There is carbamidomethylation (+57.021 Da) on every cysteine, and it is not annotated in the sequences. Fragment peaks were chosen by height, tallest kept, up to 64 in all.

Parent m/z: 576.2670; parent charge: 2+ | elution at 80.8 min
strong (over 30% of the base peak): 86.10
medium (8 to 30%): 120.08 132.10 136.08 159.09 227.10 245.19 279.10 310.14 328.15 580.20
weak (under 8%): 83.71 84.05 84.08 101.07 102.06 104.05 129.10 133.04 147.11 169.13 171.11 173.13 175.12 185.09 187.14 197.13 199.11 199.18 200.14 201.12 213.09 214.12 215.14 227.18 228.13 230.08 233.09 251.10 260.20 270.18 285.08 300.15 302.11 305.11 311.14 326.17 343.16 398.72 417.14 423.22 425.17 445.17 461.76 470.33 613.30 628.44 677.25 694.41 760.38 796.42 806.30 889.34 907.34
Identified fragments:
- 84.05: immonium E-H2O
- 86.10: immonium L/I
- 102.06: immonium E
- 132.10: y1
- 136.08: immonium Y
- 159.09: immonium W
- 185.09: int(DP-CO)
- 187.14: int(TI-CO)
- 197.13: int(TI-H2O)
- 199.11: int(PE-CO)
- 213.09: int(DP)
- 215.14: int(TI)
- 227.10: int(PE)
- 227.18: y2-H2O
- 245.19: y2
- 251.10: a2
- 279.10: b2
- 302.11: int(DW)
- 310.14: int(PET-H2O)
- 328.15: int(PET)
- 417.14: int(DWD)
- 580.20: b4
- 677.25: b5
- 806.30: b6
- 889.34: b7-H2O
- 907.34: b7
Peptide: YDWDPETIL
Est. probability: 99%
PTMs: none; Chemical formula: C54H74N10O18; Mass error: +1.0 ppm; Intensity explained: 73%; Backbone bonds with an ion: 6 of 8; Protein: NADP-dependent oxidoreductase domain-containing protein (PSYICH_LOCUS8963, A0A9P0GAC3); Location: 282-290; Measured neutral mass: 1150.519 Da; Order taken from the database: Y1-D2, W3-D4

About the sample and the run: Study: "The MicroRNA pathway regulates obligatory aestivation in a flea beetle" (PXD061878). Taxonomy: Psylliodes chrysocephalus. Sample conditions: material: whole body, adult females (pool of 4). Cleavage enzyme: trypsin. Fragmentation by HCD; spectra measured on Q Exactive.